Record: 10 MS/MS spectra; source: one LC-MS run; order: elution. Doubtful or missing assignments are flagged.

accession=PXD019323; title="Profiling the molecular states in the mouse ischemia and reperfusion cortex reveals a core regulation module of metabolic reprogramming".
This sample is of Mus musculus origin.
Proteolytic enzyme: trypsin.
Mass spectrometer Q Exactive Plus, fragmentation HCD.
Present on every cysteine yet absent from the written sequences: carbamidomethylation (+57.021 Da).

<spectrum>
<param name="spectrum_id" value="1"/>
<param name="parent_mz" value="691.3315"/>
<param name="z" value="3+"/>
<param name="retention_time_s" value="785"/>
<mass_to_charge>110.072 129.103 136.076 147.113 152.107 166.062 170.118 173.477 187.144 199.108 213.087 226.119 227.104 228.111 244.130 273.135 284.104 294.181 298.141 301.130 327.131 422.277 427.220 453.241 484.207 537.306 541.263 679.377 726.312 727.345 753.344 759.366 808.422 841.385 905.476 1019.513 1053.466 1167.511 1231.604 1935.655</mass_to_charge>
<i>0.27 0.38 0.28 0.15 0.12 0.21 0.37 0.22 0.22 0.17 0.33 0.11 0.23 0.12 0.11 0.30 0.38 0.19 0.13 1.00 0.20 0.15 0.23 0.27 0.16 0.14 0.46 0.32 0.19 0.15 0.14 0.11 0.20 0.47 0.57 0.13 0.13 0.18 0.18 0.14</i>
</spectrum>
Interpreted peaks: 110.072 [Imm-H] | 129.103 [y1-H2O] | 136.076 [Imm-Y] | 147.113 [y1] | 199.108 [int. PE-CO] | 213.087 [int. PD] | 227.104 [int. PE] | 244.130 [int. DK] | 273.135 [a2] | 294.181 [y2] | 298.141 [int. PEA] | 301.130 [b2] | 327.131 [int. NPD] | 422.277 [y3] | 427.220 [int. PDK[hydroxyisobutyryl]] | 453.241 [y8 2+] | 484.207 [int. PEAAD] | 537.306 [y4] | 541.263 [int. PDK[hydroxyisobutyryl]N] | 679.377 [y6] | 727.345 [b5] | 753.344 [int. PDK[hydroxyisobutyryl]NPD] | 808.422 [y7] | 841.385 [b6] | 905.476 [y8] | 1019.513 [y9] | 1053.466 [b8] | 1167.511 [b9] | 1231.604 [y11]
ID: YHPDK[hydroxyisobutyryl]NPDNPEAADKFK
Reliability: 0.90
Explained intensity: 78%; Cleavages seen: 11 of 16; Precursor neutral mass: 2070.973 Da

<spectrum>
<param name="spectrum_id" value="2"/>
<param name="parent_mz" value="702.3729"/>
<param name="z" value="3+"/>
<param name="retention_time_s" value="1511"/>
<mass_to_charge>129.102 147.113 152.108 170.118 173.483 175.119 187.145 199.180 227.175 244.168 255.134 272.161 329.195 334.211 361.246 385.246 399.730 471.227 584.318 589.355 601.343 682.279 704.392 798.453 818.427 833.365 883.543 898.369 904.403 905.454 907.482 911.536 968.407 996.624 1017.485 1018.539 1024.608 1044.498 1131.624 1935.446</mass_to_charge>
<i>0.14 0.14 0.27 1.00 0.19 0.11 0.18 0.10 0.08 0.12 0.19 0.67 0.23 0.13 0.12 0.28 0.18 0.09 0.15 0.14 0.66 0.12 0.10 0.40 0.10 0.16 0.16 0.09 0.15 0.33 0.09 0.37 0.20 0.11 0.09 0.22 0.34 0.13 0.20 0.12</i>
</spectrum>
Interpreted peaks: 129.102 [y1-H2O] | 147.113 [y1] | 399.730 [b6 2+] | 584.318 [b5] | 682.279 [y6] | 798.453 [b6] | 833.365 [y8-CH4SO] | 883.543 [a7] | 904.403 [y9-CH4SO] | 911.536 [b7] | 968.407 [y9] | 996.624 [a8] | 1017.485 [y10-CH4SO] | 1024.608 [b8]
ID: RIENAK[hydroxyisobutyryl]ILIANTGM[Oxidation]DTDK
Reliability: 0.40
Precursor neutral mass: 2104.097 Da

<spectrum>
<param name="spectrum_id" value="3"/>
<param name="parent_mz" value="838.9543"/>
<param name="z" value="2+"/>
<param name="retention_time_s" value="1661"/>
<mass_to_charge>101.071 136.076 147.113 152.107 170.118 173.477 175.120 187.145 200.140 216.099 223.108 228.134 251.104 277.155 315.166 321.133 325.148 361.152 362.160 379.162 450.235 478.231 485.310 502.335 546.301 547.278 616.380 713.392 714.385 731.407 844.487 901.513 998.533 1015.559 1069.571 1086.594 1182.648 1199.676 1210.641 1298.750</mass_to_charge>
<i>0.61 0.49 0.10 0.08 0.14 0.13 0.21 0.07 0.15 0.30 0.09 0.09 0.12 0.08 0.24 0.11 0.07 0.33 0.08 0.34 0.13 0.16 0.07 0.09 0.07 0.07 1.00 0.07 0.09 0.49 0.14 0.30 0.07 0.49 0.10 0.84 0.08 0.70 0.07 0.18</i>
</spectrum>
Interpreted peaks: 101.071 [Imm-Q] | 136.076 [Imm-Y] | 175.120 [y1] | 200.140 [int. QV-CO] | 216.099 [int. SQ] | 223.108 [a2] | 228.134 [int. QV] | 251.104 [b2] | 315.166 [int. SQV] | 361.152 [b3-H2O] | 379.162 [b3] | 450.235 [a4] | 478.231 [b4] | 485.310 [y3-NH3] | 502.335 [y3] | 616.380 [y4] | 713.392 [y5-H2O] | 714.385 [y5-NH3] | 731.407 [y5] | 844.487 [y6] | 901.513 [y7] | 998.533 [y8-NH3] | 1015.559 [y8] | 1069.571 [y9-NH3] | 1086.594 [y9] | 1182.648 [y10-NH3] | 1199.676 [y10] | 1298.750 [y11]
ID: YSQVLANGLDNK[hydroxyisobutyryl]LR
Reliability: 0.90
Explained intensity: 88%; Cleavages seen: 11 of 13; Precursor neutral mass: 1675.894 Da

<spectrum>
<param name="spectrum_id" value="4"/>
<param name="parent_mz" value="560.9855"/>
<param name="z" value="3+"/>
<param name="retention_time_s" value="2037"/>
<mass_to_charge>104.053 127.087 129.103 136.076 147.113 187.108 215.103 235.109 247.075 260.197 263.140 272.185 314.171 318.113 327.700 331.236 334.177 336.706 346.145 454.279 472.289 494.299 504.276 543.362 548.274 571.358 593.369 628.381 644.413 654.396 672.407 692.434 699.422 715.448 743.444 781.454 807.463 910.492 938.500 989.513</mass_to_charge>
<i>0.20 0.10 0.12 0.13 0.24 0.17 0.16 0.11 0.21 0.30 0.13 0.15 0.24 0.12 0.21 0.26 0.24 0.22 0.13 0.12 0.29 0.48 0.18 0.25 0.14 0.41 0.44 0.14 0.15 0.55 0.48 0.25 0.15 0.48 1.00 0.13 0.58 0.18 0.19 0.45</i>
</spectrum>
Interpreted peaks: 104.053 [Imm-M] | 129.103 [y1-H2O] | 136.076 [Imm-Y] | 147.113 [y1] | 187.108 [int. DV-CO] | 215.103 [int. DV] | 235.109 [int. YA] | 247.075 [int. MD] | 260.197 [y2] | 263.140 [int. VY] | 314.171 [int. DVV] | 318.113 [int. AMD] | 327.700 [b5-H2O 2+] | 331.236 [y3] | 334.177 [int. VYA] | 336.706 [b5 2+] | 346.145 [int. MDV] | 454.279 [b3-H2O] | 472.289 [b3] | 494.299 [y4] | 543.362 [a4] | 571.358 [b4] | 593.369 [y5] | 644.413 [a5] | 654.396 [b5-H2O] | 672.407 [b5] | 692.434 [y6] | 715.448 [a6] | 743.444 [b6] | 807.463 [y7] | 938.500 [y8] | 989.513 [b8]
ID: RK[hydroxyisobutyryl]TVTAMDVVYALK
Reliability: 0.90
Explained intensity: 89%; Cleavages seen: 11 of 13; Precursor neutral mass: 1679.935 Da

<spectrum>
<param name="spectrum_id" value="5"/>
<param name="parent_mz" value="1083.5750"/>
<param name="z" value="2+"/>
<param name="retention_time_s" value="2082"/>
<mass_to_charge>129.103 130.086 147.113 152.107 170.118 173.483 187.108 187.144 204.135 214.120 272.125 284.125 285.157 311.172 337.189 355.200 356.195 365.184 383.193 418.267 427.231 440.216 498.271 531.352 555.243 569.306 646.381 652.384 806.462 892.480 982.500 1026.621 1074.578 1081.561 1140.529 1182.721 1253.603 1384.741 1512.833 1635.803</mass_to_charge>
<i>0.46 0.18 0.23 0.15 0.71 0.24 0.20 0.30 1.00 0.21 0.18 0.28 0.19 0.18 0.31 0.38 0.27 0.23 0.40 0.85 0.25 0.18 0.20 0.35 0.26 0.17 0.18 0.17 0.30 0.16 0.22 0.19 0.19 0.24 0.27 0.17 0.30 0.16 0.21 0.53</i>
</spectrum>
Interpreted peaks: 129.103 [y1-H2O] | 130.086 [y1-NH3] | 147.113 [y1] | 187.108 [y2-NH3] | 204.135 [y2] | 214.120 [b3] | 285.157 [b4] | 356.195 [b5] | 427.231 [b6] | 498.271 [b7] | 569.306 [b8] | 1081.561 [y12-H2O]
ID: AAAAAAAAAAAAAAAGAAGK[Acetyl]ETPAAGK at M+1
Reliability: 0.55
Other candidates: AAAAAAAAAAAAAAAGAAGKETPAAGK[Acetyl] at M+1 - 0.35
Precursor neutral mass: 2165.135 Da (M+1 peak)

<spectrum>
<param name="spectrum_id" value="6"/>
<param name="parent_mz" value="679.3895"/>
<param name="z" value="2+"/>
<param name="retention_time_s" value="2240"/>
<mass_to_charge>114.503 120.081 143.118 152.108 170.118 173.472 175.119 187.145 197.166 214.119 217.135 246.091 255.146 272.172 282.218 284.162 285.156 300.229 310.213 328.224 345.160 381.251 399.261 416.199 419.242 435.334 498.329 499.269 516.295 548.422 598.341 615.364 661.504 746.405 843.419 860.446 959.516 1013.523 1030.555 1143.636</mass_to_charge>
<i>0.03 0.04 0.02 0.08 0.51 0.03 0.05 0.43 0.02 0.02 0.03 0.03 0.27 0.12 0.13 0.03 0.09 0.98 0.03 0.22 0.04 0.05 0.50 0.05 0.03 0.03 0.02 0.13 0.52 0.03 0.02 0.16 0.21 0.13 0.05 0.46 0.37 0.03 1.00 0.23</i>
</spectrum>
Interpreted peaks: 120.081 [Imm-F] | 175.119 [y1] | 187.145 [a1] | 214.119 [int. VN] | 246.091 [int. NM] | 255.146 [y2-NH3] | 272.172 [y2] | 285.156 [int. AVN] | 300.229 [a2] | 310.213 [b2-H2O] | 328.224 [b2] | 345.160 [int. VNM] | 381.251 [b3-H2O] | 399.261 [b3] | 416.199 [int. AVNM] | 419.242 [y3] | 498.329 [b4] | 499.269 [y4-NH3] | 516.295 [y4] | 598.341 [y5-NH3] | 615.364 [y5] | 746.405 [y6] | 843.419 [y7-NH3] | 860.446 [y7] | 959.516 [y8] | 1013.523 [y9-NH3] | 1030.555 [y9] | 1143.636 [y10]
ID: K[hydroxyisobutyryl]LAVNMVPFPR
Reliability: 0.90
Explained intensity: 84%; Cleavages seen: 10 of 10; Precursor neutral mass: 1356.764 Da

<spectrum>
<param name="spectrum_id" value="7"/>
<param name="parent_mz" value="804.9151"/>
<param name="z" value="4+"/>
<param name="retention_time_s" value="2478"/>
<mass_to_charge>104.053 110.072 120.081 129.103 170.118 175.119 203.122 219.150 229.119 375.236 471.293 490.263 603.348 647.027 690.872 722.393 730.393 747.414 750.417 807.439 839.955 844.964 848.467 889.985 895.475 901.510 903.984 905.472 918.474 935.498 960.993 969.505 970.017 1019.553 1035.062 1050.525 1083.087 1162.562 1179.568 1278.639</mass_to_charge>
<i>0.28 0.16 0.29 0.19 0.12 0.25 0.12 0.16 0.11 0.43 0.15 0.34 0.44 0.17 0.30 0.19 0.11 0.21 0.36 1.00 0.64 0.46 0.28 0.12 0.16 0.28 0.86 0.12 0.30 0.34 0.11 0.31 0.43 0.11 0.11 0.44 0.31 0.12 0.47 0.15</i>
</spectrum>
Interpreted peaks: 104.053 [Imm-M] | 110.072 [Imm-H] | 120.081 [Imm-F] | 175.119 [y1] | 229.119 [int. DI] | 375.236 [y3] | 471.293 [b5] | 490.263 [y4] | 603.348 [y5] | 690.872 [b12 2+] | 730.393 [b7] | 747.414 [b13 2+] | 750.417 [y6] | 807.439 [y7] | 839.955 [b15 2+] | 895.475 [b16-NH3 2+] | 903.984 [b16 2+] | 918.474 [y8-NH3] | 935.498 [y8] | 960.993 [b17-NH3 2+] | 969.505 [b17 2+] | 1050.525 [y9] | 1179.568 [y10] | 1278.639 [y11]
ID: KTAAVCVAK[hydroxyisobutyryl]LHDINAQMVEDQGFLDSLR at M+1
Reliability: 0.90
Explained intensity: 71%; Cleavages seen: 16 of 27; Precursor neutral mass: 3215.631 Da (M+1 peak)

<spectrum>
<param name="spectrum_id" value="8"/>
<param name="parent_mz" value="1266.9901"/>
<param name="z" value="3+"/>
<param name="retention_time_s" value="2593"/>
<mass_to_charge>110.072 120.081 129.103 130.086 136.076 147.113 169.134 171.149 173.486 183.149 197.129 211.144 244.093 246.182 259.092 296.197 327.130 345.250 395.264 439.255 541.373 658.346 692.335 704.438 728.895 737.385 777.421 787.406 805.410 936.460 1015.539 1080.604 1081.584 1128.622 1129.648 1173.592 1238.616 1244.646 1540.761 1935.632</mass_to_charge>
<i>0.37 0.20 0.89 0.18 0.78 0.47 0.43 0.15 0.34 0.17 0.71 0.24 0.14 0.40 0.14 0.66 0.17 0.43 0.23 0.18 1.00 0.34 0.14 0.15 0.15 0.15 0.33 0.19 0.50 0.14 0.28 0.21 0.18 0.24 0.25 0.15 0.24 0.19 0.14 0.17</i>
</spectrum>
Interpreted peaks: 110.072 [Imm-H] | 120.081 [Imm-F] | 129.103 [y1-H2O] | 130.086 [y1-NH3] | 136.076 [Imm-Y] | 147.113 [y1] | 169.134 [int. PV-CO] | 183.149 [int. PL-CO] | 197.129 [int. PV] | 211.144 [int. PL] | 244.093 [int. DQ] | 246.182 [y2] | 259.092 [int. EE] | 296.197 [int. PVV] | 345.250 [y3] | 395.264 [int. PVVV] | 439.255 [int. PLID] | 541.373 [y5] | 658.346 [b6] | 692.335 [int. PNHK[hydroxyisobutyryl]E] | 704.438 [y6] | 777.421 [a7] | 787.406 [b7-H2O] | 805.410 [b7] | 1015.539 [b9] | 1080.604 [y10] | 1128.622 [b10]
ID: KLGTEEFPLIDQTFYPNHK[hydroxyisobutyryl]EMLSSTTYPVVVK at M+1
Reliability: 0.35
Precursor neutral mass: 3797.948 Da (M+1 peak)

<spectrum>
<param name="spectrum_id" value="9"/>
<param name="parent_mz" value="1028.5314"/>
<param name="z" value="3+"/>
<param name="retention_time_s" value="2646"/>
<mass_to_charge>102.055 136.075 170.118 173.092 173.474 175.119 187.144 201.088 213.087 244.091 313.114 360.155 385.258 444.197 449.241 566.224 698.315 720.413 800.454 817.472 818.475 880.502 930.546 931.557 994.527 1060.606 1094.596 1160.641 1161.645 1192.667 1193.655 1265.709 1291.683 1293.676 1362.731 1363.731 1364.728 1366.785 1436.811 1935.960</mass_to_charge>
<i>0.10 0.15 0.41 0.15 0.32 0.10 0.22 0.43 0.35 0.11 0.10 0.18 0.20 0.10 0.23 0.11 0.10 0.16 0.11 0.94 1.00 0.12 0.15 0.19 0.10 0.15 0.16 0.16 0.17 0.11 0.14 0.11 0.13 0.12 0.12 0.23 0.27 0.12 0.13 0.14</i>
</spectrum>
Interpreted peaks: 102.055 [a1] | 136.075 [Imm-Y] | 173.092 [a2] | 175.119 [y1] | 201.088 [b2] | 385.258 [y3] | 449.241 [int. AYK[hydroxyisobutyryl]] | 720.413 [y6] | 800.454 [y7-NH3] | 817.472 [y7] | 818.475 [y7 iso1] | 930.546 [y8] | 931.557 [y8 iso1] | 1160.641 [y10] | 1161.645 [y10 iso1] | 1291.683 [y11] | 1362.731 [y12] | 1363.731 [y12 iso1] | 1364.728 [y12 iso2]
ID: EAAENSLVAYK[hydroxyisobutyryl]AASDIAMTELPPTHPIR at M+2
Reliability: 0.40
Precursor neutral mass: 3082.572 Da (M+2 peak)

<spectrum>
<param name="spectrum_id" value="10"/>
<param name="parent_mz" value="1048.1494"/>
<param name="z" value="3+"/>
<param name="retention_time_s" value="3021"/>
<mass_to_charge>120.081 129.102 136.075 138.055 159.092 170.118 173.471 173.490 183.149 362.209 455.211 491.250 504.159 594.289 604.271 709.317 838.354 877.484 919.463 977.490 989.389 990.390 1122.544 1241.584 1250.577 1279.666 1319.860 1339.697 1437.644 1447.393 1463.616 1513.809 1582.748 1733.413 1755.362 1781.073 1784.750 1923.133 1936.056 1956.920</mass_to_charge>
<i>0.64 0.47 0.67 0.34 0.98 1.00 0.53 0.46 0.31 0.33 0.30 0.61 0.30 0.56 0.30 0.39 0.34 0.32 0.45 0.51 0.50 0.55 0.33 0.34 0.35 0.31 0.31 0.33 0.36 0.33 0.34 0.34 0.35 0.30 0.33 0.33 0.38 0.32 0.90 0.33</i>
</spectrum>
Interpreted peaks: 120.081 [Imm-F] | 129.102 [y1-H2O] | 136.075 [Imm-Y] | 159.092 [Imm-W] | 362.209 [b2] | 491.250 [b3] | 504.159 [int. PMCD] | 594.289 [y5] | 709.317 [y6] | 838.354 [y7] | 919.463 [b7]
ID: FK[hydroxyisobutyryl]EPPAYGPMCDILWSDPLEDFGNEK at M+1
Reliability: 0.40
Precursor neutral mass: 3141.426 Da (M+1 peak)